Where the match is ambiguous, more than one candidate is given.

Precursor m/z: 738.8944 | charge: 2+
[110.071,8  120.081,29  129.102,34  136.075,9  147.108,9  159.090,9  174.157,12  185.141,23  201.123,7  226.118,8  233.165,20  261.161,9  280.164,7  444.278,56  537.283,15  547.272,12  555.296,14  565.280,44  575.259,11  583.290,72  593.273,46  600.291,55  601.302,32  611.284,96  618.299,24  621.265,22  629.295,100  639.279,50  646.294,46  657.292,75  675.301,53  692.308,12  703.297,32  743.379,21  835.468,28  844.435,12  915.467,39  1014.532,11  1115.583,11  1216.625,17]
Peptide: FITTVATPWLDGR (near certain)
PTMs: none
Chemical formula: C69H105N17O19
Intensity explained: 23%
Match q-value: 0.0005
Precursor neutral mass: 1475.774 Da
Order taken from the database: F1-I2, P8-R13
Peak annotations: y6 743.379; y7 844.435; y8 915.467; y9 1014.532; y10 1115.583; y11 1216.625; b2 261.161; y5-NH3 629.295; a2 233.165; imm. F 120.081; imm. W 159.090

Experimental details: Digestion of the proteins employed trypsin.